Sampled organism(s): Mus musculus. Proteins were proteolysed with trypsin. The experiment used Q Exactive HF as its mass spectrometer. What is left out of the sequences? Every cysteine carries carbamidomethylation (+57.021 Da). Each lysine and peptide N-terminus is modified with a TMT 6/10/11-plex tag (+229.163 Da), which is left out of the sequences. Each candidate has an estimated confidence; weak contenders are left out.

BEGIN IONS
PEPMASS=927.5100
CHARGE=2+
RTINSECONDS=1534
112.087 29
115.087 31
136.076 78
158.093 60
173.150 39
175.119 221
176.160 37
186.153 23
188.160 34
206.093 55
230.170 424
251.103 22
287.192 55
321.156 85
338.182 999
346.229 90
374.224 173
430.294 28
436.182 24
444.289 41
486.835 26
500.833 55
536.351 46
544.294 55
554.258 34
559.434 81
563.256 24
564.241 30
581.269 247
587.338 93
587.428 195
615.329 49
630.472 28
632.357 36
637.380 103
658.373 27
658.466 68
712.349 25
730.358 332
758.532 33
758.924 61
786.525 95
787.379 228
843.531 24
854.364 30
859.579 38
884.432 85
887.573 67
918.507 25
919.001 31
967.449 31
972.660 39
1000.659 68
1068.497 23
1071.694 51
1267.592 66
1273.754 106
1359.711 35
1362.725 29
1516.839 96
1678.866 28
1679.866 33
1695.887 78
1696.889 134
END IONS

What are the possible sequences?
* KAQTLASDQDYR, firm

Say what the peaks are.
imm. R-NH3 at 112.09, imm. Y at 136.08, y1-NH3 at 158.09, y1 at 175.12, whole tag at 230.17, y2-NH3 at 321.16, y2 at 338.18, y3-NH3 at 436.18, b6++ at 536.35, a1 at 559.43, y4-H2O at 563.26, y4-NH3 at 564.24, y4 at 581.27, b1 at 587.43, a2 at 630.47, b8++ at 637.38, b2 at 658.47, a3 at 758.53, b10++ at 758.92, b3 at 786.53, y7 at 854.36, a4 at 859.58, b4 at 887.57, parent-H2O++ at 918.51, parent-NH3++ at 919.00, y8 at 967.45, a5 at 972.66, b5 at 1000.66, y9 at 1068.50, b6 at 1071.69, y11 at 1267.59, b8 at 1273.75, b10 at 1516.84

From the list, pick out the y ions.
y1, y2, y4, y7, y8, y9 and y11.

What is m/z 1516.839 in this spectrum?
The m/z 1516.839 peak is b10, meaning the first 10 residues (KAQTLASDQD), charge 1+.

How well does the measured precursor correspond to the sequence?
Against the calculated m/z of 927.5097, the error is +0.3 ppm.

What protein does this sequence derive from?
Nebulin-related-anchoring protein (Nrap, Q80XB4), residues 1125 to 1136.